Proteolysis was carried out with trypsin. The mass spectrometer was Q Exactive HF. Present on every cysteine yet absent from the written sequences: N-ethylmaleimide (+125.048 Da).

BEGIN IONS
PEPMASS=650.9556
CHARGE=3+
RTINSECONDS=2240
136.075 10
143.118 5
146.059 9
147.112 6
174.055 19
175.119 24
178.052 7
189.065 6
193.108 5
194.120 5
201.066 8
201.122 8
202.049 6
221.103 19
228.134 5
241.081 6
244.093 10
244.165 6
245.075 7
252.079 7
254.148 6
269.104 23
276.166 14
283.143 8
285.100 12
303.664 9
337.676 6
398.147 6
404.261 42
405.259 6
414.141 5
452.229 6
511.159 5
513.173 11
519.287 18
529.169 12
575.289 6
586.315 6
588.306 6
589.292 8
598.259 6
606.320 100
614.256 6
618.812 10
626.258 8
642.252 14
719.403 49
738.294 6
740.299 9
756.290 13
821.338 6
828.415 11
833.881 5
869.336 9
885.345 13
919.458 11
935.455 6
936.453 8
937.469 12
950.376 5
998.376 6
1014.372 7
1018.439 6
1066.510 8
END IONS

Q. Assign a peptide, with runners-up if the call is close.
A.
1. M(+15.99)HEDINEEW(+31.99)ISDKTR (probable)

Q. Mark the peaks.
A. 175.119 is y1, 194.120 is y3-NH3^2+, 201.122 is internal-IS, 221.103 is b2-CH4SO, 228.134 is internal-IN, 244.093 is internal-NE, 245.075 is internal-ED, 276.166 is y2, 285.100 is b2, 303.664 is y5^2+, 404.261 is y3, 414.141 is b3, 511.159 is b4-H2O, 519.287 is y4, 529.169 is b4, 588.306 is y5-H2O, 589.292 is y5-NH3, 606.320 is y5, 614.256 is a5, 642.252 is b5, 719.403 is y6, 738.294 is b6-H2O, 756.290 is b6, 821.338 is b7-CH4SO, 833.881 is y13^2+, 885.345 is b7, 919.458 is y7-H2O, 937.469 is y7, 950.376 is b8-CH4SO, 1014.372 is b8, 1066.510 is y8

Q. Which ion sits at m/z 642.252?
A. Peak m/z 642.252 -> b5: the first 5 residues (MHEDI), charge 1+.

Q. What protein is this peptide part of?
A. NADH-ubiquinone oxidoreductase 75 kDa subunit, mitochondrial (Ndufs1, Q66HF1), residues 277 to 291.

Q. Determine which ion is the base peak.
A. It is y5 at m/z 606.320: the last 5 residues (SDKTR), charge 1+.

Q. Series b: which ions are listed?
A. b2, b3, b4, b5, b6, b7 and b8.